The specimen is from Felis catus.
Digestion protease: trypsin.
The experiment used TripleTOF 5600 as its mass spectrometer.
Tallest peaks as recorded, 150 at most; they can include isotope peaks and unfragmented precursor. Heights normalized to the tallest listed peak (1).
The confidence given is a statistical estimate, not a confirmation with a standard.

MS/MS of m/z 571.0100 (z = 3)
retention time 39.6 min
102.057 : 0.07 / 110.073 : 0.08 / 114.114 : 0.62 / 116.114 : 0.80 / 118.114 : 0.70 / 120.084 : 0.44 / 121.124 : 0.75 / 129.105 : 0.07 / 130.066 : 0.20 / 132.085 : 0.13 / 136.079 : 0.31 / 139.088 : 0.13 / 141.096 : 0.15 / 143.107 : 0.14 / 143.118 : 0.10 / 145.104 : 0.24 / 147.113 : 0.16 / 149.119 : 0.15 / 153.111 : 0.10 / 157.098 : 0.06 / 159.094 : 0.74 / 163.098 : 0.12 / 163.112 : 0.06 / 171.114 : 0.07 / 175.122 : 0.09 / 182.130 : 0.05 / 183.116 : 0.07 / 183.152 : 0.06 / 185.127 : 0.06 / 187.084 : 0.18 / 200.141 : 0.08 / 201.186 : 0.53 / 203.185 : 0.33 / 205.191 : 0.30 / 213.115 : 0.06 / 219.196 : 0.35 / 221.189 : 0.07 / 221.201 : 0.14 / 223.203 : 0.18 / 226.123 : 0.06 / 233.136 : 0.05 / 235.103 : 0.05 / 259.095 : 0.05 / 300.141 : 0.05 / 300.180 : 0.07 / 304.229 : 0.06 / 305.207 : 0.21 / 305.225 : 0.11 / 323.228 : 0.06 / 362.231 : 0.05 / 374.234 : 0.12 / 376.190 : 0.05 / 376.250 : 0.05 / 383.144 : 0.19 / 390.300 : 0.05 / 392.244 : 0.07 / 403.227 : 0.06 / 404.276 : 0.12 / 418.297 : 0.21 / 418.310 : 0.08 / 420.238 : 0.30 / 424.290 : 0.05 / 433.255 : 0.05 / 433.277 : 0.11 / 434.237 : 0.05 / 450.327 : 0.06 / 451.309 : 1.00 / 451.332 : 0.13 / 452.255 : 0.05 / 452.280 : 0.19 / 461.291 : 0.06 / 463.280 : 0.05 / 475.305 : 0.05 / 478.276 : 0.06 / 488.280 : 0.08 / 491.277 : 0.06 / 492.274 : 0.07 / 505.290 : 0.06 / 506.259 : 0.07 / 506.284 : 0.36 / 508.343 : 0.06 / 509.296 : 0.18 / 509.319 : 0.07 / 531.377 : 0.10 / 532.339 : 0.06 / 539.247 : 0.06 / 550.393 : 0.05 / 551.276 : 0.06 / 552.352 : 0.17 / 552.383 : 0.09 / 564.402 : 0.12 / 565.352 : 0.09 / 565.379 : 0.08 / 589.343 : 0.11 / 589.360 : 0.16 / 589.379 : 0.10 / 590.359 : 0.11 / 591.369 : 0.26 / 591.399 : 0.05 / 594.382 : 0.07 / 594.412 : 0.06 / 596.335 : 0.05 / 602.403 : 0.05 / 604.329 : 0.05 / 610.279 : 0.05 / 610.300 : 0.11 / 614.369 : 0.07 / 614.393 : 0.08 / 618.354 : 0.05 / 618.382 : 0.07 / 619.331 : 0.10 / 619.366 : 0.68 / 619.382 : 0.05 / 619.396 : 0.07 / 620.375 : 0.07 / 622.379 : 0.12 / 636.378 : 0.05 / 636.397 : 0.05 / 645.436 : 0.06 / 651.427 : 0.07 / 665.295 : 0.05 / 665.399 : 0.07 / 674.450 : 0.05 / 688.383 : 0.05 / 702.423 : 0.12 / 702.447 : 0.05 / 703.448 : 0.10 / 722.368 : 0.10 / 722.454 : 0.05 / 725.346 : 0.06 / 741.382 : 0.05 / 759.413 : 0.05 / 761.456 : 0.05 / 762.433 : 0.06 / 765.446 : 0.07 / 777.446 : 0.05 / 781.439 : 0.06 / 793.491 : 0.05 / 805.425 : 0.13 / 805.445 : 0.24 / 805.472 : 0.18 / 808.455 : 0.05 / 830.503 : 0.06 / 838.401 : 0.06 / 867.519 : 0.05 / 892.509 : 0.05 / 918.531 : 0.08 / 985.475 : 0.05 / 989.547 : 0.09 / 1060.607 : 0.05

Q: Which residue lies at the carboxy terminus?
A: Lysine [K].

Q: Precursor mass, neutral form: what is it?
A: 1710.008 Da [(m/z − 1.00728) × 3].

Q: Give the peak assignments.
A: 451.309 (y(1)), 552.352 (y(2)), 651.427 (y(3)), 722.454 (y(4)), 793.491 (y(5)), 392.244 (b(1)), 506.284 (b(2)), 619.366 (b(3)), 805.445 (b(4)), 918.531 (b(5)), 1060.607 (b(7)), 594.382 (y(8)-H2O++), 488.280 (b(2)-H2O), 591.369 (a(3)), 777.446 (a(4)), 159.094 (imm. W), 114.114 (reporter), 116.114 (reporter), 118.114 (reporter), 620.375 (b(3) isotope)

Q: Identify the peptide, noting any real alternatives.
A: [+304.2054]-SNIWLAAVTK[+304.2054], high, 99%

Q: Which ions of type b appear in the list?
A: b1, b2, b3, b4, b5 and b7.

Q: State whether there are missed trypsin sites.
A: No missed cleavages.

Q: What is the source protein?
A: AP-2 complex subunit mu (AP2M1, A0ABI7Z592), residues 63 to 72.